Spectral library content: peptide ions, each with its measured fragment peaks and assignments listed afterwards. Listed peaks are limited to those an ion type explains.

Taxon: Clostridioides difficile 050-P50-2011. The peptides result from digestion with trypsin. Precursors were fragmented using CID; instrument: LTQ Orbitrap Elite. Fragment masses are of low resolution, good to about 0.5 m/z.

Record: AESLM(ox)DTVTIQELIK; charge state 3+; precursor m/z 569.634
423.07; 100.0 <y7²⁺>
432.39; 26.4 <b8²⁺>
472.40; 11.5 <y8²⁺>
483.13; 18.4 <b9²⁺>
530.48; 40.7 <b10-H2O²⁺ or b5-H2O>
539.39; 24.5 <b10²⁺>
548.56; 23.7 <b5>
630.40; 35.9 <y5>
631.41; 16.9 <y5+i>
668.18; 23.2 <b12²⁺>
724.79; 49.5 <b13²⁺>
743.64; 30.4 <y6>
754.22; 34.6 <y13²⁺>
764.50; 30.6 <b7>
780.91; 30.8 <b14²⁺>
844.67; 92.5 <y7>
845.61; 45.5 <y7+i>
863.53; 26.4 <b8>
943.70; 12.3 <y8>
Match confidence: 99%

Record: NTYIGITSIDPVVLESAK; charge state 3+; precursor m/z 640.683
421.91; 51.4 <y8²⁺>
434.16; 35.4 <y4>
473.33; 23.4 <b9-H2O²⁺>
479.47; 51.1 <y9²⁺>
547.32; 32.4 <y5>
579.44; 16.6 <y11²⁺ or b11-H2O²⁺>
629.06; 76.1 <b12-H2O²⁺>
630.04; 100.0 <y12²⁺>
662.42; 70.8 <b6>
663.48; 15.9 <b6+i>
686.52; 15.6 <y13²⁺>
687.69; 51.9 <b13²⁺>
771.70; 21.8 <y15²⁺>
842.54; 97.4 <y8>
843.55; 30.6 <y8+i>
850.47; 14.9 <b8>
852.97; 26.6 <y16²⁺>
957.59; 65.8 <y9>
958.68; 42.9 <y9+i>
1078.55; 13.7 <b10>
Match confidence: 99%

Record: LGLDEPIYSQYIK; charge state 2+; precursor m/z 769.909
381.21; 6.6 <b4-H2O>
399.18; 7.0 <b4>
506.53; 9.8 <y8²⁺>
510.40; 4.9 <b5-H2O>
528.45; 12.8 <b5>
551.42; 6.8 <y4>
638.51; 15.5 <y5>
685.19; 8.8 <y11²⁺>
738.41; 18.8 <b7>
739.36; 7.7 <b7+i>
761.15; 34.8 <precursor-H2O²⁺>
801.50; 19.5 <y6>
802.50; 6.2 <y6+i>
901.65; 7.2 <b8>
1011.61; 100.0 <y8>
1012.63; 64.9 <y8+i>
1140.74; 20.6 <y9>
1141.69; 16.0 <y9+i>
1255.81; 18.0 <y10>
1256.70; 13.0 <y10+i>
1279.80; 5.0 <b11>
1392.90; 6.9 <b12>
Match confidence: 99%

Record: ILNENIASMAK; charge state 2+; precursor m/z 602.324
199.21; 7.0 <a2>
227.13; 7.0 <b2>
436.26; 10.4 <y4>
437.29; 2.1 <y4+i>
470.25; 2.3 <b4>
489.41; 10.7 <y9²⁺>
507.23; 13.5 <y5>
566.29; 2.3 <b5-H2O>
567.35; 3.5 <b5-NH3>
584.16; 15.9 <b5>
592.90; 100.0 <precursor-H2O²⁺>
620.35; 7.2 <y6>
621.39; 2.0 <y6+i>
697.38; 3.3 <b6>
734.45; 12.0 <y7>
735.55; 2.3 <y7+i>
751.41; 4.7 <b7-NH3>
768.54; 3.9 <b7>
863.49; 7.6 <y8>
864.46; 2.5 <y8+i>
959.42; 2.3 <y9-H2O>
960.54; 5.2 <y9-NH3>
977.52; 58.6 <y9>
978.52; 23.2 <y9+i>
Match confidence: 99%

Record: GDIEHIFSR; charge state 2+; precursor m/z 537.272
175.18; 2.6 <y1>
262.19; 7.9 <y2>
330.25; 36.0 <y5²⁺>
385.81; 13.7 <y6-H2O²⁺>
387.15; 4.7 <a4>
394.67; 6.2 <y6²⁺>
409.22; 41.5 <y3>
410.23; 14.4 <y3+i>
451.41; 100.0 <y7²⁺>
522.43; 35.0 <y4>
523.34; 12.6 <y4+i>
528.13; 39.1 <precursor-H2O²⁺>
552.23; 14.0 <b5>
553.41; 3.7 <b5+i>
659.35; 61.9 <y5>
660.44; 22.4 <y5+i>
665.32; 26.5 <b6>
666.33; 6.8 <b6+i>
788.50; 25.9 <y6>
789.44; 6.3 <y6+i>
Match confidence: 99%

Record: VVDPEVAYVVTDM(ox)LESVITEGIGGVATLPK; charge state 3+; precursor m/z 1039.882
458.39; 19.6 <y4>
529.46; 15.2 <y5>
685.48; 62.8 <y7>
710.43; 15.4 <b7>
742.54; 35.3 <y8>
855.69; 17.1 <y9>
873.44; 58.7 <b8>
874.33; 16.8 <b8+i>
912.58; 27.9 <y10>
913.62; 15.0 <y10+i>
916.26; 16.5 <y18²⁺>
972.48; 36.5 <b9>
1053.65; 13.1 <b10-H2O>
1071.58; 23.0 <b10>
1072.68; 13.4 <b10+i>
1074.01; 21.3 <y21²⁺>
1103.85; 12.2 <b20²⁺>
1132.35; 20.0 <b21²⁺>
1142.59; 23.7 <y12>
1188.75; 51.2 <b22²⁺>
1217.13; 38.2 <b23²⁺>
1255.88; 23.4 <y13>
1287.72; 19.0 <b12>
1330.75; 25.8 <b26²⁺>
1354.31; 20.6 <y26²⁺>
1429.04; 100.0 <b28-H2O²⁺>
1438.21; 24.6 <b28²⁺>
1676.69; 21.5 <b15>
Match confidence: 99%